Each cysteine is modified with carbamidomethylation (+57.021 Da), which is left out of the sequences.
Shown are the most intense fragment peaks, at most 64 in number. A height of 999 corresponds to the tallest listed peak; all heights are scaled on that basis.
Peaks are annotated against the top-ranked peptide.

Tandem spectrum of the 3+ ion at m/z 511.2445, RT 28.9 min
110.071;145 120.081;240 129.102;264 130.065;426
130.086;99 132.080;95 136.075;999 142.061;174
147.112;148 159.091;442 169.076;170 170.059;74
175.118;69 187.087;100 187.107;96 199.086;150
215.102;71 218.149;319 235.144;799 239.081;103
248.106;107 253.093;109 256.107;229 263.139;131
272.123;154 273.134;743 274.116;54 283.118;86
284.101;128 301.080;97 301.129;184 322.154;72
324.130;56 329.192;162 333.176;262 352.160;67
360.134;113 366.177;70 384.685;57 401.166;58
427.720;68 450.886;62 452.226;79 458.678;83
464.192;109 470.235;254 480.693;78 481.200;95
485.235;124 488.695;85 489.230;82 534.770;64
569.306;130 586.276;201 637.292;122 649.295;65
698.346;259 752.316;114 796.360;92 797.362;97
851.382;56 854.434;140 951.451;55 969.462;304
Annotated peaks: 147.112 = y1 +K; 218.149 = y2 +A; 333.176 = y3 +N[Deamidated]; 470.235 = y4 +H; 569.306 = y5 +V; 698.346 = y6 +E; 854.434 = y8 +GV; 427.720 = y8++; 969.462 = y9 +D; 485.235 = y9++; 534.770 = y10++ +V; 301.129 = b2 +NW; 464.192 = b3 +Y; 129.102 = y1-H2O; 130.086 = y1-NH3; 452.226 = y4-H2O; 951.451 = y9-H2O; 283.118 = b2-H2O; 284.101 = b2-NH3; 273.134 = a2; 187.107 = int VD-CO; 215.102 = int VD; 235.144 = int YV-CO; 253.093 = int HN[Deamidated]; 263.139 = int YV; 272.123 = int VDG; 324.130 = int HN[Deamidated]A; 352.160 = int VHN[Deamidated]; 366.177 = int EVH; 401.166 = int DGVE; 481.200 = int EVHN[Deamidated]; 110.071 = H immonium; 136.075 = Y immonium; 159.091 = W immonium
Shortlist:
#1 NWYVDGVEVHN[Deamidated]AK, 0.99
Modified residues: deamidation on N11
Error: +0.9 ppm
Matched intensity: 66%
Observed mass: 1530.712 Da
Order taken from the database: N1-W2, G6-V7

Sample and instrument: Source species: Homo sapiens. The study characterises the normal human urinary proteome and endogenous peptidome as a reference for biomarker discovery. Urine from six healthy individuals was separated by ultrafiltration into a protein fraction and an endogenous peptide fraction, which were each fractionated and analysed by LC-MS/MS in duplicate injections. The sample: material: urine; clinical group: healthy; extract: protein fraction (ultrafiltration retentate, digested); fraction: fraction 6; method: LC-MS/MS, Q Exactive. The method of fragmentation was HCD.